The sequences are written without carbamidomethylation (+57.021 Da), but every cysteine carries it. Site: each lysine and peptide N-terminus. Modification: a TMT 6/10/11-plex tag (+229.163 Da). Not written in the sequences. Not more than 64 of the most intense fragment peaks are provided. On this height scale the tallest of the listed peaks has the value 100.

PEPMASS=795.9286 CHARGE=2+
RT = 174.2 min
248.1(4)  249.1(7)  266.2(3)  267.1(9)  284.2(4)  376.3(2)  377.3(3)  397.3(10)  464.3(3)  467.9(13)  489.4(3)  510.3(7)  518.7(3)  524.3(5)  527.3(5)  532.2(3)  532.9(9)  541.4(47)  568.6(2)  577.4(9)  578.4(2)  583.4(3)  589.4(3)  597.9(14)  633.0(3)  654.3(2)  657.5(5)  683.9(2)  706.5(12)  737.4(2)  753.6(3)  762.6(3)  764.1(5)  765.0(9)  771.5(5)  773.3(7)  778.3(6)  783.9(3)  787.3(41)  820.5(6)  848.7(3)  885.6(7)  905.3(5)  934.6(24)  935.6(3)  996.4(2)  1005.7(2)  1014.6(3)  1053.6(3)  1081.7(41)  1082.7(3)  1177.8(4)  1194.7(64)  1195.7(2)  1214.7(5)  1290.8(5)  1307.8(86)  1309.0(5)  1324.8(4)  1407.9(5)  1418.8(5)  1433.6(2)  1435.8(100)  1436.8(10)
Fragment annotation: 284.2 (y2 +QH); 397.3 (y3 +L); 510.3 (y4 +L); 657.5 (y5 +F); 771.5 (y6 +N); 885.6 (y7 +N); 1014.6 (y8 +E); 1214.7 (y10 +SL); 377.3 (b1 +F); 464.3 (b2 +S); 577.4 (b3 +L); 706.5 (b4 +E); 820.5 (b5 +N); 934.6 (b6 +N); 1081.7 (b7 +F); 1194.7 (b8 +L); 1307.8 (b9 +L); 1435.8 (b10 +Q); 266.2 (y2-18); 267.1 (y2-17); 1177.8 (b8-17); 1290.8 (b9-17); 1418.8 (b10-17); 1053.6 (a7); 1407.9 (a10); 787.3 (precursor-18(2+)); 578.4 (b3 13C); 935.6 (b6 13C); 1082.7 (b7 13C); 1195.7 (b8 13C); 1309.0 (b9 13C); 1436.8 (b10 13C)
Proposed peptide: FSLENNFLLQH
Conf.: 99%
Modified residues: only the fixed ones
Elemental formula: C71[13C]4H112N17[15N]O20
Matched intensity: 72%
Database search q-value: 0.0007
From protein: Signal transducer and activator of transcription 1-alpha/beta (STAT1, P42224)
Residues: 71-81
Termini: one end was not made by the enzyme
Order not shown by the fragments: none

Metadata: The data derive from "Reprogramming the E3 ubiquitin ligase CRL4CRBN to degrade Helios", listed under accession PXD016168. The specimen is from Homo sapiens. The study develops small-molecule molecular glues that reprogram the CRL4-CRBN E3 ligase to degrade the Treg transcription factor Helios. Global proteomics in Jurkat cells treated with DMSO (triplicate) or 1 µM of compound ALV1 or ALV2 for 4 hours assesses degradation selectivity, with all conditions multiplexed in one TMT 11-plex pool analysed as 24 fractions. The sample: run type: fraction series; strain: Jurkat; material: cells; health: T-cell acute lymphoblastic leukemia cell line; time: 4 hours; tmt channels: vehicle (DMSO) x3, ALV1 1 µM, ALV2 1 µM; fraction: 16. Peptides were generated by digestion with trypsin. Instrument used: Orbitrap Fusion Lumos. Fragmentation used: CID. Fragment m/z values are accurate only to about 0.5.